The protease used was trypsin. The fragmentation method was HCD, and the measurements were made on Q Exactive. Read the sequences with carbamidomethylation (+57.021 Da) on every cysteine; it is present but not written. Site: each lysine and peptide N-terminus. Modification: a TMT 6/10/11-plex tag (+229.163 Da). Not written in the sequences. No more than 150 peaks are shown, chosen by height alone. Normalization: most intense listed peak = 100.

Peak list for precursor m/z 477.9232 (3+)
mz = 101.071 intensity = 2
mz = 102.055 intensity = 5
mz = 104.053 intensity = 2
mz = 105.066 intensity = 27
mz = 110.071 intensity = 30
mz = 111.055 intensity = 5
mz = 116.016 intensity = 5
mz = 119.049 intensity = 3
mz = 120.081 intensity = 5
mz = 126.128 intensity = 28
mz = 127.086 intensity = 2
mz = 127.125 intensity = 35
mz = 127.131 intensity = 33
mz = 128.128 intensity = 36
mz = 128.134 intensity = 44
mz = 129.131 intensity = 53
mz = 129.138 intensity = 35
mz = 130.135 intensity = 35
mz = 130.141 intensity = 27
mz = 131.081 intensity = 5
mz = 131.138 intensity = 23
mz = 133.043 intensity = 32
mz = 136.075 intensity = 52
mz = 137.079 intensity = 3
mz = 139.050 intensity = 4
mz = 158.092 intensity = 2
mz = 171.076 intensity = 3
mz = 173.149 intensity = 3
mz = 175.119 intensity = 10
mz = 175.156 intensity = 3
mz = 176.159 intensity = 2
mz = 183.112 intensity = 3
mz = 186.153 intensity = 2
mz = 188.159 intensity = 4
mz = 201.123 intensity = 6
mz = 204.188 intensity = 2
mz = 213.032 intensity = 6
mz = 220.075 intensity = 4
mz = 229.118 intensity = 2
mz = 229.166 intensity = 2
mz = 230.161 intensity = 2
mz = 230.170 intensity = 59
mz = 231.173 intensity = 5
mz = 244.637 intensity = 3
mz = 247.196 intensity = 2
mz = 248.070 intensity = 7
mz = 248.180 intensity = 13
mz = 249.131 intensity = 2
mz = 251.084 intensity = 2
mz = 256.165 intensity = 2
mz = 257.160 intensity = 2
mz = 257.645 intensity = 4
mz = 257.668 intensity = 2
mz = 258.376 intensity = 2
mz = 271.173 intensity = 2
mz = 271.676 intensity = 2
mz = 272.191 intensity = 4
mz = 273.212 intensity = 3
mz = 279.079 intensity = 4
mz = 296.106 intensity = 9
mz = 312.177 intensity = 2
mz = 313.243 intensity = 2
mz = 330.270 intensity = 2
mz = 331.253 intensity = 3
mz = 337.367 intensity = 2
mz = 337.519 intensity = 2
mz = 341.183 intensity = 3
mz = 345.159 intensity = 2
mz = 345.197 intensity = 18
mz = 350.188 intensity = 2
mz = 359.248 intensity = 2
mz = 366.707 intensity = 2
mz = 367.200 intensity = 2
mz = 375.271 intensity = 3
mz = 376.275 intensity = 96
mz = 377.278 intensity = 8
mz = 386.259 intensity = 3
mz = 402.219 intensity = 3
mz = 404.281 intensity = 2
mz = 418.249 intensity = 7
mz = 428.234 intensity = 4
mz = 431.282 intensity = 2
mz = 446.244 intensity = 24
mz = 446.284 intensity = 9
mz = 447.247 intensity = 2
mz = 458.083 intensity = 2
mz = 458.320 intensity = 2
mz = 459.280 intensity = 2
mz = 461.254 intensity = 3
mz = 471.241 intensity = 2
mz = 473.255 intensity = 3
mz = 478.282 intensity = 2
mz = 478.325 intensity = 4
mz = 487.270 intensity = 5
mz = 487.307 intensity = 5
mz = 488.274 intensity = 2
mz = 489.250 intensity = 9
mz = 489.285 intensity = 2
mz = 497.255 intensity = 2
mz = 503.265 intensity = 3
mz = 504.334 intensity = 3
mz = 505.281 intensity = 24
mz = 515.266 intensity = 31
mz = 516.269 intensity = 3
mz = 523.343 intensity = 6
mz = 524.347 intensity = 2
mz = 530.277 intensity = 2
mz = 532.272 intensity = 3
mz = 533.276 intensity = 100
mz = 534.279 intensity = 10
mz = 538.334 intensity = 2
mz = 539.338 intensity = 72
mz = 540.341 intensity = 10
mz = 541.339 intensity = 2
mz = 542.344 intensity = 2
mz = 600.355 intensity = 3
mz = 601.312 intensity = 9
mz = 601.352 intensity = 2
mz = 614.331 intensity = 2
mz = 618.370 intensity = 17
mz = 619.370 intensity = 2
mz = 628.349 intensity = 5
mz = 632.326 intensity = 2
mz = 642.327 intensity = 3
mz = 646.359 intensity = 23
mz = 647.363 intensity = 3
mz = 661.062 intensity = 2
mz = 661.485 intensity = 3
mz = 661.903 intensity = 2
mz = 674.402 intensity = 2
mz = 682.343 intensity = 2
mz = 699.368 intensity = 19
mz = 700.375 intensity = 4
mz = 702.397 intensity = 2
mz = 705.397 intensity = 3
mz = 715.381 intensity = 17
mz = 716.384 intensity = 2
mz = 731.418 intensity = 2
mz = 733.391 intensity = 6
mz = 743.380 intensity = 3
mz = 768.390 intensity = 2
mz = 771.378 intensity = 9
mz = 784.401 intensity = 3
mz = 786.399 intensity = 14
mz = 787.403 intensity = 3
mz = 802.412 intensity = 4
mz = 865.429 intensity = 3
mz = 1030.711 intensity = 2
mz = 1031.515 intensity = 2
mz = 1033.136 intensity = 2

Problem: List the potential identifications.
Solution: {"DTSISCYK": 0.99}

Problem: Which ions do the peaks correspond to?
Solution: y_1 (376.275), y_2 (539.338), y_3 (699.368), y_3++ (350.188), y_4 (786.399), b_1 (345.197), b_2 (446.244), b_3 (533.276), b_4 (646.359), b_5 (733.391), y_1-NH3 (359.248), y_3-NH3 (682.343), y_4-H2O (768.390), b_2-H2O (428.234), b_3-H2O (515.266), b_4-H2O (628.349), b_5-H2O (715.381), a_2 (418.249), a_3 (505.281), a_5 (705.397), parent++ (716.384), internal-SI-H2O (183.112), internal-SI (201.123), internal-SC-CO (220.075), internal-SC (248.070), C(cam) immonium (133.043), Y immonium (136.075), whole tag (230.170), reporter ion (126.128), reporter ion (127.125), reporter ion (127.131), reporter ion (128.128), reporter ion (128.134), reporter ion (129.131), reporter ion (129.138), reporter ion (130.135), reporter ion (130.141), reporter ion (131.138), Y immonium isotope (137.079), whole tag isotope (231.173), y_1 isotope (377.278), b_2 isotope (447.247), b_3-H2O isotope (516.269), b_3 isotope (534.279), y_2 isotope (540.341), b_4 isotope (647.363), y_3 isotope (700.375), y_4 isotope (787.403)

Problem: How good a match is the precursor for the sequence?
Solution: Theoretical m/z = 477.9233, thus error = -0.2 ppm.

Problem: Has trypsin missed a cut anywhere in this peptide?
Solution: Missed cleavages: none.